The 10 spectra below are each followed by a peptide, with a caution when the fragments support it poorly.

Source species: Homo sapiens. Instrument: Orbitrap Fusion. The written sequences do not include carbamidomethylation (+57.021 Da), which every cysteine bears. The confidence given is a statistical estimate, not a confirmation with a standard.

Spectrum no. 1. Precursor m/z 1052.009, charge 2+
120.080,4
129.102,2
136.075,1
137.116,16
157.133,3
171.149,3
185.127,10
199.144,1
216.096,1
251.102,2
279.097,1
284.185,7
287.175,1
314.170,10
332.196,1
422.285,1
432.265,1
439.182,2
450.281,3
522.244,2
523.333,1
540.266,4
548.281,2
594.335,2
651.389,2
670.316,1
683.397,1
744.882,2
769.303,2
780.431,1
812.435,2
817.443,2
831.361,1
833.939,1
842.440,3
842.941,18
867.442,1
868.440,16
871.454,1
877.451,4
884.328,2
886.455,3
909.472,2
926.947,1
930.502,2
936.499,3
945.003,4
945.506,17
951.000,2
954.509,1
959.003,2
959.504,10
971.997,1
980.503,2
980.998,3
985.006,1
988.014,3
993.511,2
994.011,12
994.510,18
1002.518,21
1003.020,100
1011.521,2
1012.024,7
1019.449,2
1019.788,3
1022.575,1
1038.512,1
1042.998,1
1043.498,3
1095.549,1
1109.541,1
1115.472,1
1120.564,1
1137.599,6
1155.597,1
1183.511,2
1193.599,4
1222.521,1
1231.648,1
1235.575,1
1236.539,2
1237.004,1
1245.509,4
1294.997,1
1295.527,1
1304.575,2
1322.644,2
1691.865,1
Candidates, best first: {"DK(+8)S(ph)PVR(+10)EPIDNLTPEER(+10)": 0.99}
Observed mass: 2102.003 Da
Order not shown by the fragments: D1-S3, P4-V5, P8-D10, N11-T13, P14-E15
Matched peaks: {"185.127": "y1", "314.170": "y2", "540.266": "y4", "683.397": "b6-H3PO4", "744.882": "y12²⁺", "812.435": "b7-H3PO4", "833.939": "y14-H2O²⁺", "842.941": "y14²⁺", "868.440": "y7", "877.451": "y15-H3PO4²⁺", "945.506": "y16-H3PO4²⁺", "1003.020": "p-H3PO4²⁺", "1022.575": "b9-H3PO4", "1042.998": "p-H2O²⁺", "1043.498": "p-NH3²⁺", "1137.599": "b10-H3PO4", "1193.599": "y10", "1235.575": "b10", "1322.644": "y11", "1691.865": "b15-H3PO4"}

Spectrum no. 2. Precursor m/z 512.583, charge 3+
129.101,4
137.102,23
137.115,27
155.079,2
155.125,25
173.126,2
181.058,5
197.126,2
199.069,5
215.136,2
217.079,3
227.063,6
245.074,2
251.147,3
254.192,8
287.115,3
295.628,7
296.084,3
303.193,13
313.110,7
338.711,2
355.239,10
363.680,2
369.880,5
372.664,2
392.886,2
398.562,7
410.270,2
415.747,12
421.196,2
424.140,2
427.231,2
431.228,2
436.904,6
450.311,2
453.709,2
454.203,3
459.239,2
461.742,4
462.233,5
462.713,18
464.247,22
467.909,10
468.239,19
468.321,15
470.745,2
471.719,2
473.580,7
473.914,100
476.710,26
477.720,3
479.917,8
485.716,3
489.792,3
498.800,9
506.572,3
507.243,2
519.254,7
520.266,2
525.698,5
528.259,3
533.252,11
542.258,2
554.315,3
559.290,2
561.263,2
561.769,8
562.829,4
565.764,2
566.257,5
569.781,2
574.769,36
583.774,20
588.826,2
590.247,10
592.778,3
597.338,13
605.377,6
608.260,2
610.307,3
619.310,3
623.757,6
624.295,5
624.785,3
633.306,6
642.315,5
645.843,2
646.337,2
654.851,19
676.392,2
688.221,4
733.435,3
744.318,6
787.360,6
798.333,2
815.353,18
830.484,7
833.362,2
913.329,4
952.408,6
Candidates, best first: {"EDS(ph)QR(+10)PGAHLTVK(+8)": 0.99}
Observed mass: 1534.727 Da
Order not shown by the fragments: E1-D2
Matched peaks: {"137.115": "y1-H2O", "155.125": "y1", "217.079": "a2", "227.063": "b2-H2O", "245.074": "b2", "254.192": "y2", "303.193": "y5²⁺", "338.711": "y6²⁺", "355.239": "y3", "415.747": "y8²⁺", "450.311": "y4-H2O", "468.321": "y4", "479.917": "p-H3PO4³⁺", "485.716": "b9-H3PO4²⁺", "489.792": "y9-H2O²⁺", "498.800": "y9²⁺", "506.572": "p-H2O³⁺", "525.698": "b9-H2O²⁺", "542.258": "b10-H3PO4²⁺", "554.315": "y10-NH3²⁺", "562.829": "y10²⁺", "592.778": "b11-H3PO4²⁺", "597.338": "y11-H3PO4²⁺", "605.377": "y5", "608.260": "b5-H3PO4", "642.315": "b12-H3PO4²⁺", "654.851": "y12-H3PO4²⁺", "688.221": "b5-H2O", "733.435": "y7", "830.484": "y8", "833.362": "b8-H3PO4", "913.329": "b8-H2O"}

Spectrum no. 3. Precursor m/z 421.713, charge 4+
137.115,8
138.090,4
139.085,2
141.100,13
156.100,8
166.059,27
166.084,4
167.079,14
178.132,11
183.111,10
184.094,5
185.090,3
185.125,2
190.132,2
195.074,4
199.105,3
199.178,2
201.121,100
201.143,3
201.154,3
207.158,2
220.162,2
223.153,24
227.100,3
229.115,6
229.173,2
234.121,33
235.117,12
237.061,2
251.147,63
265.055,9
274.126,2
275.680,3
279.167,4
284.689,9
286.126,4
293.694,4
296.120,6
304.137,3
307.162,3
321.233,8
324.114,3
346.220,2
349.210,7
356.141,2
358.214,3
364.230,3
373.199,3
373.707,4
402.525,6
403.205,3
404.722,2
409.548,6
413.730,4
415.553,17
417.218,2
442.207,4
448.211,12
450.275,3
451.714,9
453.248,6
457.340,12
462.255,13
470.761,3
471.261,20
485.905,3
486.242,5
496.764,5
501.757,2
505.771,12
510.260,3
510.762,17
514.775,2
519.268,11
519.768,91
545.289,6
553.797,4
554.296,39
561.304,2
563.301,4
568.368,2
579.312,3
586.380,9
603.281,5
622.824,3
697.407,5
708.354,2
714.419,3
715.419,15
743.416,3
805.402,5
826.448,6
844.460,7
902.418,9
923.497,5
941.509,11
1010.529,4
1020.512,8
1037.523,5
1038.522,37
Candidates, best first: {"DLLHPS(ph)PEEEK(+8)R(+10)K(+8)": 0.99}
Observed mass: 1682.823 Da
Order not shown by the fragments: D1-L2, P5-S6, R12-K13
Matched peaks: {"137.115": "y1-H2O", "201.121": "a2", "229.115": "b2", "229.173": "y3²⁺", "284.689": "y4-H2O²⁺", "293.694": "y4²⁺", "321.233": "y2", "349.210": "y5-H2O²⁺", "356.141": "int PEE", "358.214": "y5²⁺", "364.230": "int LLH", "402.525": "y9³⁺", "413.730": "y6-H2O²⁺", "448.211": "y10³⁺", "457.340": "y3", "462.255": "y7-H2O²⁺", "471.261": "y7²⁺", "485.905": "y11³⁺", "486.242": "y11³⁺+i", "505.771": "y8-H3PO4²⁺", "554.296": "y9-H3PO4²⁺", "561.304": "int EEK(+8)R(+10)", "568.368": "y4-H2O", "586.380": "y4", "603.281": "y9²⁺", "622.824": "y10-H3PO4²⁺", "697.407": "y5-H2O", "715.419": "y5", "826.448": "y6-H2O", "844.460": "y6", "923.497": "y7-H2O", "941.509": "y7", "1010.529": "y8-H3PO4"}

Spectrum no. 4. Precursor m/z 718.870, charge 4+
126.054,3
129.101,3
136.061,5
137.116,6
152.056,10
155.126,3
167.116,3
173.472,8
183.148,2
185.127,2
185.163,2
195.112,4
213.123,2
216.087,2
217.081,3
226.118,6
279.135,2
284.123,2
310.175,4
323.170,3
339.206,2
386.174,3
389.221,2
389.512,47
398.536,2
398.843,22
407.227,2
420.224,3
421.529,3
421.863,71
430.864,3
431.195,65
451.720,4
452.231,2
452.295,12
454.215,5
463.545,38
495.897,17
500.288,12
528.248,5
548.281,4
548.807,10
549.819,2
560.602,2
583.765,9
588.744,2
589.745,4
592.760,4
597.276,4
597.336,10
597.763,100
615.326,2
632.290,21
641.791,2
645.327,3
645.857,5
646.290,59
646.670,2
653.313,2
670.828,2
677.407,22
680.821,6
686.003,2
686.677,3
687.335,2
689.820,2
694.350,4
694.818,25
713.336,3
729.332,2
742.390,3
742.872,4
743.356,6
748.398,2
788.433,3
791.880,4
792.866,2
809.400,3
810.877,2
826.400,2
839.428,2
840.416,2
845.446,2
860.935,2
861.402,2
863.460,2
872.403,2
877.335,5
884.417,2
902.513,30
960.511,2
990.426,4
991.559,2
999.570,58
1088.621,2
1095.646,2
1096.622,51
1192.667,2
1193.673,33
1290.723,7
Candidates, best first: {"VISHDR(+10)DS(ph)PPPPPPPPPPPQPQPSLK(+8)": 0.90, "VIS(ph)HDR(+10)DSPPPPPPPPPPPQPQPSLK(+8)": 0.10}
The site of the modification is ambiguous.
Observed mass: 2871.451 Da
Order not shown by the fragments: V1-P10, P19-Q20, P21-Q22, P23-L25
Matched peaks (first sequence): {"137.116": "y1-H2O", "155.126": "y1", "167.116": "int PP-CO", "185.163": "a2", "195.112": "int PP", "226.118": "int PQ", "323.170": "int PPQ", "339.206": "y6²⁺", "389.221": "int PPPP", "398.843": "b10³⁺", "420.224": "int PPPQ", "431.195": "b11³⁺", "451.720": "b8-H3PO4²⁺", "452.295": "y4", "463.545": "b12³⁺", "495.897": "b13³⁺", "500.288": "y9²⁺", "528.248": "b14³⁺", "548.281": "int PPQPQ", "548.807": "y10²⁺", "560.602": "b15³⁺", "597.336": "y11²⁺", "597.763": "b10²⁺", "645.327": "int PPPQPQ", "645.857": "y12²⁺", "646.290": "b11²⁺", "677.407": "y6", "694.818": "b12²⁺", "742.872": "b14-H3PO4²⁺", "743.356": "b13²⁺", "788.433": "y7-NH3", "791.880": "b14²⁺", "902.513": "y8", "999.570": "y9", "1096.622": "y10", "1193.673": "y11", "1290.723": "y12"}

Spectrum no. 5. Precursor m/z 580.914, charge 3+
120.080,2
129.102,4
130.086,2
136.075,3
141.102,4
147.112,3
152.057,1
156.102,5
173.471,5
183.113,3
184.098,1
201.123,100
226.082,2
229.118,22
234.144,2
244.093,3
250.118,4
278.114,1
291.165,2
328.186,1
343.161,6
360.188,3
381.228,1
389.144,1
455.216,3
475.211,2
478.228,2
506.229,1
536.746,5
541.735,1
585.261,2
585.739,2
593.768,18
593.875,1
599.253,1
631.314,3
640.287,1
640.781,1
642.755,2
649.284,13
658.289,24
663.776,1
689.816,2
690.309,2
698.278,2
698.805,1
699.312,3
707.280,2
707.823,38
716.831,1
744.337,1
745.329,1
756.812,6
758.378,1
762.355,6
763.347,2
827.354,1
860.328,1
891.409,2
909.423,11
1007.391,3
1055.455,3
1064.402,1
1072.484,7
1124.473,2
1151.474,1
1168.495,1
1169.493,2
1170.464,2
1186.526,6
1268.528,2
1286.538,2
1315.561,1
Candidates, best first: {"DIVENYFMRDS(ph)GSK": 0.95}
Observed mass: 1739.720 Da
Order not shown by the fragments: D1-I2, M8-S11
Matched peaks: {"120.080": "immonium F", "129.102": "y1-H2O", "130.086": "y1-NH3", "136.075": "immonium Y", "147.112": "y1", "201.123": "a2", "226.082": "int EN-H2O", "229.118": "b2", "234.144": "y2", "244.093": "int EN", "250.118": "int NY-CO", "278.114": "int NY", "291.165": "y3", "328.186": "b3", "343.161": "int VEN", "360.188": "y4-H3PO4", "455.216": "y8-H3PO4²⁺", "475.211": "y5-H3PO4", "506.229": "int VENY", "536.746": "y9-H3PO4²⁺", "585.739": "y9²⁺", "593.768": "y10-H3PO4²⁺", "631.314": "y6-H3PO4", "642.755": "y10²⁺", "658.289": "y11-H3PO4²⁺", "698.278": "y11-H2O²⁺", "707.280": "y11²⁺", "707.823": "y12-H3PO4²⁺", "756.812": "y12²⁺", "762.355": "y7-H3PO4", "763.347": "y7-H3PO4+i", "860.328": "y7", "909.423": "y8-H3PO4", "1007.391": "y8", "1072.484": "y9-H3PO4", "1170.464": "y9", "1186.526": "y10-H3PO4", "1315.561": "y11-H3PO4"}

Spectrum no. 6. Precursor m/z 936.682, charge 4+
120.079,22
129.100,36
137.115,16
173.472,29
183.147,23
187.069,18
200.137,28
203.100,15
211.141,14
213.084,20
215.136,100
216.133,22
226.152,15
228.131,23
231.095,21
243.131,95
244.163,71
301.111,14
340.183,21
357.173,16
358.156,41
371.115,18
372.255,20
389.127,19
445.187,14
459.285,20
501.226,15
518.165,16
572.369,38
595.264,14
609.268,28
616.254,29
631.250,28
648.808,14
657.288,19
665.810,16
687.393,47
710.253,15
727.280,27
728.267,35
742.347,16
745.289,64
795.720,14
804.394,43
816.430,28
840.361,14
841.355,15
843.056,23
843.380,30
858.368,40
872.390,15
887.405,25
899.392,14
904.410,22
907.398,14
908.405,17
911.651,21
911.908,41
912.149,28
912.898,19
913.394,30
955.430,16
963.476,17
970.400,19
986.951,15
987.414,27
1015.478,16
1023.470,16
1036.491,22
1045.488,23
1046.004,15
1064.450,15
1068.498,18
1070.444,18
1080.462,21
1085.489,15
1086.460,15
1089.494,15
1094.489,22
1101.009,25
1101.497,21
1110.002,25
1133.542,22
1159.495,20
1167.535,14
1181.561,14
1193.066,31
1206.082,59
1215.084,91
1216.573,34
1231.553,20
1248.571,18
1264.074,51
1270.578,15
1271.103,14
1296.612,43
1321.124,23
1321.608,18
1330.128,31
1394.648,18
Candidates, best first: {"IEDSGENLETEPLESQDRELLDTS(ph)FEDLSKPK": 0.65, "IEDSGENLETEPLESQDRELLDT(ph)SFEDLSKPK": 0.35}
The site of the modification is ambiguous.
Observed mass: 3742.699 Da
Matched peaks (first sequence): {"120.079": "immonium F", "129.100": "y1-H2O", "183.147": "int PL-CO", "187.069": "int GE", "200.137": "int NL-CO", "203.100": "int ET-CO", "211.141": "int PL", "213.084": "int ET-H2O", "215.136": "a2", "216.133": "int SK", "226.152": "y2-H2O", "228.131": "int NL", "231.095": "int ET", "243.131": "b2", "244.163": "y2", "301.111": "int GEN", "340.183": "int EPL", "357.173": "int ENL", "358.156": "b3", "372.255": "y3", "389.127": "int EDSG", "445.187": "b4", "459.285": "y4", "572.369": "y5", "631.250": "b6", "687.393": "y6", "727.280": "b7-H2O", "728.267": "b7-NH3", "745.289": "b7", "816.430": "y7", "840.361": "b8-H2O", "841.355": "b8-NH3", "843.056": "y21³⁺", "843.380": "y21³⁺+i", "858.368": "b8", "908.405": "y31⁴⁺", "986.951": "y16²⁺", "987.414": "b9", "1070.444": "b10-H2O", "1085.489": "y18-H2O²⁺", "1086.460": "b19²⁺", "1094.489": "y18²⁺", "1215.084": "y21-H3PO4²⁺", "1231.553": "y10", "1248.571": "p³⁺", "1264.074": "y21²⁺", "1330.128": "y23-H3PO4²⁺", "1394.648": "y24-H3PO4²⁺"}

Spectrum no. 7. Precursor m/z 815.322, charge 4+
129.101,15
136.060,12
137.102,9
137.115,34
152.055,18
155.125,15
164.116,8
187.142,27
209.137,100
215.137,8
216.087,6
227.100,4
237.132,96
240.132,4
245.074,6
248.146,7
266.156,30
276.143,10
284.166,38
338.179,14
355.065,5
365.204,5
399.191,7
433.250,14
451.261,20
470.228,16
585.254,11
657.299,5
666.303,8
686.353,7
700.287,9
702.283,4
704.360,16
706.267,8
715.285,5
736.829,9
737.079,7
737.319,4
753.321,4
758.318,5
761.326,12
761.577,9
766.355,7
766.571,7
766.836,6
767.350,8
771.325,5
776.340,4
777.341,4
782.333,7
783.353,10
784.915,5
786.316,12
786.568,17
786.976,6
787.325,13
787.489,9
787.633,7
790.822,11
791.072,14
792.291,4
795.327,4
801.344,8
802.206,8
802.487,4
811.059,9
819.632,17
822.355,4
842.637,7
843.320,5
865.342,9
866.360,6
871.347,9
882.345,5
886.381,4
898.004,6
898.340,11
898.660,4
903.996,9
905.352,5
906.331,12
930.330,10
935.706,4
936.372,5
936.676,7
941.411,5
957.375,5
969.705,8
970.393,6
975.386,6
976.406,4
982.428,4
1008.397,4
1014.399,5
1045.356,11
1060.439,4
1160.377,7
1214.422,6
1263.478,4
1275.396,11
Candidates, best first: {"HVTLPSS(ph)PR(+10)SNT(ph)PMGDK(+8)DDDDDDDADEK(+8)": 0.60, "HVTLPSS(ph)PR(+10)S(ph)NTPMGDK(+8)DDDDDDDADEK(+8)": 0.20, "HVTLPS(ph)SPR(+10)SNT(ph)PMGDK(+8)DDDDDDDADEK(+8)": 0.10, "HVTLPSSPR(+10)S(ph)NT(ph)PMGDK(+8)DDDDDDDADEK(+8)": 0.05}
The site of the modification is ambiguous.
Observed mass: 3257.259 Da
Matched peaks (first sequence): {"137.115": "y1-H2O", "155.125": "y1", "187.142": "int TL-CO", "209.137": "a2", "215.137": "int TL", "237.132": "b2", "245.074": "int DE", "266.156": "y2-H2O", "284.166": "y2", "338.179": "b3", "399.191": "y3", "433.250": "b4-H2O", "451.261": "b4", "470.228": "y4", "585.254": "y5", "700.287": "y6", "702.283": "int PSS(ph)PR(+10)S", "704.360": "b7-H3PO4", "706.267": "y12²⁺", "715.285": "b12-H2O²⁺", "790.822": "p-H3PO4⁴⁺", "791.072": "p-H3PO4⁴⁺+i", "792.291": "y14²⁺", "811.059": "p-NH3⁴⁺", "819.632": "y21³⁺", "906.331": "y16²⁺", "930.330": "y8", "1045.356": "y9", "1160.377": "y10", "1263.478": "y22-H3PO4²⁺", "1275.396": "y11"}

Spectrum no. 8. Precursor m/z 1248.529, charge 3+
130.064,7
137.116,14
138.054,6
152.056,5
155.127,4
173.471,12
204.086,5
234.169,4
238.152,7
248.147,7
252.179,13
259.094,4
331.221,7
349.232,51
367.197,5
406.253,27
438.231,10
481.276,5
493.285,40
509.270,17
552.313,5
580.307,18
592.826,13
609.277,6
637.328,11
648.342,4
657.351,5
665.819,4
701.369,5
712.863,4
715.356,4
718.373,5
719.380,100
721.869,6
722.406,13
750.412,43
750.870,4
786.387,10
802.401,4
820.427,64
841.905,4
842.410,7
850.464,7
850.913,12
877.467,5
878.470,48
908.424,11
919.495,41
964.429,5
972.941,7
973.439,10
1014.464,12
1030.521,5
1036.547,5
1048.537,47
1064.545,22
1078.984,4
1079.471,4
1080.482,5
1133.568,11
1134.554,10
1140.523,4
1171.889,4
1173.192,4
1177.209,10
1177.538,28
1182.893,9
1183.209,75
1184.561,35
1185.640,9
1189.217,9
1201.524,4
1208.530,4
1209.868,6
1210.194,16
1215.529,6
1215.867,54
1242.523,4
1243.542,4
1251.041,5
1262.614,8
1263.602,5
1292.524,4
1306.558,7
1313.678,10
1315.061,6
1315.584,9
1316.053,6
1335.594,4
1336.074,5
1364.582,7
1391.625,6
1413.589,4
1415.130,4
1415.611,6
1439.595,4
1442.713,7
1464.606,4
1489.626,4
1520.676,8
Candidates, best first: {"AR(+10)EAAAGIQWS(ph)EEET(ph)EDEEEEK(+8)EVTPESGPPK(+8)": 0.99}
Observed mass: 3742.565 Da
Order not shown by the fragments: A1-R2, S11-E13, E14-T15, P26-E27
Matched peaks: {"137.116": "y1-H2O", "155.127": "y1", "234.169": "y2-H2O", "238.152": "b2", "252.179": "y2", "259.094": "int EE", "331.221": "y3-H2O", "349.232": "y3", "367.197": "b3", "406.253": "y4", "438.231": "b4", "481.276": "a5", "493.285": "y5", "509.270": "b5", "552.313": "a6", "580.307": "b6", "592.826": "y11²⁺", "637.328": "b7", "648.342": "y12-H2O²⁺", "657.351": "y12²⁺", "701.369": "y7-H2O", "712.863": "y13-H2O²⁺", "719.380": "y7", "721.869": "y13²⁺", "722.406": "a8", "750.412": "b8", "786.387": "y14²⁺", "820.427": "y8", "841.905": "y15-H2O²⁺", "842.410": "y15-H2O²⁺+i", "850.464": "a9", "850.913": "y15²⁺", "878.470": "b9", "908.424": "y16²⁺", "919.495": "y9", "964.429": "y17-NH3²⁺", "972.941": "y17²⁺", "973.439": "y17²⁺+i", "1014.464": "y18-H3PO4²⁺", "1030.521": "y10-H2O", "1036.547": "a10", "1048.537": "y10", "1064.545": "b10", "1078.984": "y19-H3PO4²⁺", "1079.471": "y19-H3PO4²⁺+i", "1133.568": "b11-H3PO4", "1134.554": "b11-H3PO4+i", "1215.867": "p-H3PO4³⁺", "1242.523": "p-H2O³⁺", "1262.614": "b12-H3PO4", "1263.602": "b12-H3PO4+i", "1313.678": "y12", "1413.589": "b24-H3PO4²⁺", "1489.626": "b13"}

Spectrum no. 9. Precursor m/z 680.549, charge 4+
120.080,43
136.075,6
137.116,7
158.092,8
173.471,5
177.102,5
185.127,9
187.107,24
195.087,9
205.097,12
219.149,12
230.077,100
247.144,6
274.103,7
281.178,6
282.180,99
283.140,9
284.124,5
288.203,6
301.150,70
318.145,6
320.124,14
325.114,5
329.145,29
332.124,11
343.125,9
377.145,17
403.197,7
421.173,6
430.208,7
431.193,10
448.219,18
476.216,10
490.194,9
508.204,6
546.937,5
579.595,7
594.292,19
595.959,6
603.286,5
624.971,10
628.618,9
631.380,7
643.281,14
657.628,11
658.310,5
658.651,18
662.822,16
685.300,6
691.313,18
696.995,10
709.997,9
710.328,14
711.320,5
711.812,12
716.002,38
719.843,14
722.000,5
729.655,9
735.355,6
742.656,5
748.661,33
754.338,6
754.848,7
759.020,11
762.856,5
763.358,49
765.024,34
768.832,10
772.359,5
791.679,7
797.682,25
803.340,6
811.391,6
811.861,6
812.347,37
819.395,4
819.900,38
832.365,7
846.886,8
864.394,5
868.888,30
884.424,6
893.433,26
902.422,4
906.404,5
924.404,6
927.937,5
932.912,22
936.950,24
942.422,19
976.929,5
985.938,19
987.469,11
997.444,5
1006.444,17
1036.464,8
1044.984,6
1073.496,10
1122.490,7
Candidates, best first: {"GGDVFGDTSFLSNHGGSSGSTHR(+10)S(ph)PR(+10)": 0.80, "GGDVFGDTSFLSNHGGS(ph)SGSTHR(+10)SPR(+10)": 0.05, "GGDVFGDTSFLSNHGGSS(ph)GSTHR(+10)SPR(+10)": 0.05, "GGDVFGDTSFLSNHGGSSGS(ph)THR(+10)SPR(+10)": 0.05}
The site of the modification is ambiguous.
Observed mass: 2718.167 Da
Matched peaks (first sequence): {"120.080": "immonium F", "177.102": "int FG-CO", "185.127": "y1", "195.087": "int HG", "205.097": "int FG", "219.149": "int VF-CO", "230.077": "b3", "247.144": "int VF", "274.103": "int GDT", "282.180": "y2", "301.150": "a4", "320.124": "int FGD", "329.145": "b4", "421.173": "int FGDT", "448.219": "a5", "476.216": "b5", "579.595": "y16³⁺", "594.292": "y12-H3PO4²⁺", "628.618": "y17³⁺", "643.281": "y12²⁺", "657.628": "y18³⁺", "662.822": "y13-H3PO4²⁺", "691.313": "y19³⁺", "711.812": "y13²⁺", "719.843": "y14-H3PO4²⁺", "729.655": "y20³⁺", "748.661": "y21³⁺", "763.358": "y15-H3PO4²⁺", "768.832": "y14²⁺", "797.682": "y22³⁺", "803.340": "y15-H2O²⁺", "812.347": "y15²⁺", "819.900": "y16-H3PO4²⁺", "868.888": "y16²⁺", "893.433": "y17-H3PO4²⁺", "936.950": "y18-H3PO4²⁺", "942.422": "y17²⁺", "976.929": "y18-H2O²⁺", "985.938": "y18²⁺", "987.469": "y19-H3PO4²⁺", "997.444": "y8", "1036.464": "y19²⁺", "1044.984": "y20-H3PO4²⁺", "1122.490": "y21²⁺"}

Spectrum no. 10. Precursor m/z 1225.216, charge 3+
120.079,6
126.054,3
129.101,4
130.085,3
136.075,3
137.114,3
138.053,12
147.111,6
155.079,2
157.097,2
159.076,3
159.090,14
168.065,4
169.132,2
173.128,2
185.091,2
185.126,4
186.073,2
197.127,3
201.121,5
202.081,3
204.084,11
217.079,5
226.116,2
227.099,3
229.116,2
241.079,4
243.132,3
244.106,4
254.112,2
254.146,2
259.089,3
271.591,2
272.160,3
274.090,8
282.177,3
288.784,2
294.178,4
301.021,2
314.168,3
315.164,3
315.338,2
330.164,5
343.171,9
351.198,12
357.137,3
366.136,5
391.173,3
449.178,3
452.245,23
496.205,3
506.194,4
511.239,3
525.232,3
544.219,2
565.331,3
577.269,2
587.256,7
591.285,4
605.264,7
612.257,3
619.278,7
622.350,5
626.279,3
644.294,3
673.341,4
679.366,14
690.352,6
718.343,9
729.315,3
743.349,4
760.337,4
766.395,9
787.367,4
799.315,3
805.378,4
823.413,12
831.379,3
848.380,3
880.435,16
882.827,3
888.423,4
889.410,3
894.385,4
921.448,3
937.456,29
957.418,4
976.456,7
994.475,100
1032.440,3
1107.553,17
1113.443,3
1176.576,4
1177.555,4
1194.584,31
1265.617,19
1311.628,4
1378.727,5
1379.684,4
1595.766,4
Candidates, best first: {"VGWFDLSTSGSS(ph)FDNGPSSASELASLGGGGSGGLTGFK": 0.20, "VGWFDLSTSGS(ph)SFDNGPSSASELASLGGGGSGGLTGFK": 0.20, "VGWFDLSTS(ph)GSSFDNGPSSASELASLGGGGSGGLTGFK": 0.20, "VGWFDLSTSGSSFDNGPSS(ph)ASELASLGGGGSGGLTGFK": 0.10}
The site of the modification is ambiguous.
Observed mass: 3672.626 Da
Matched peaks (first sequence): {"120.079": "immonium F", "129.101": "a2", "130.085": "y1-NH3", "147.111": "y1", "155.079": "int GP", "157.097": "b2", "159.076": "int SA", "159.090": "immonium W", "173.128": "int LS-CO", "185.091": "int PS", "185.126": "int LA", "201.121": "int LS", "202.081": "int GGS", "217.079": "int SE", "229.116": "int DL", "243.132": "int EL", "244.106": "int GW", "254.146": "int LAS-H2O", "272.160": "int LAS", "294.178": "y2", "314.168": "int ELA", "315.164": "int SLGG", "330.164": "int SEL", "343.171": "b3", "351.198": "y3", "391.173": "int GWF", "449.178": "int WFD", "452.245": "y4", "506.194": "int GWFD", "565.331": "y5", "577.269": "a5", "587.256": "b5-H2O", "605.264": "b5", "622.350": "y6", "679.366": "y7", "690.352": "a6", "718.343": "b6", "766.395": "y8", "787.367": "b7-H2O", "805.378": "b7", "823.413": "y9", "880.435": "y10", "888.423": "b8-H2O", "937.456": "y11", "976.456": "y12-H2O", "994.475": "y12", "1032.440": "b10-H2O", "1107.553": "y13", "1176.576": "y14-H2O", "1177.555": "y14-NH3", "1194.584": "y14", "1265.617": "y15", "1378.727": "y16"}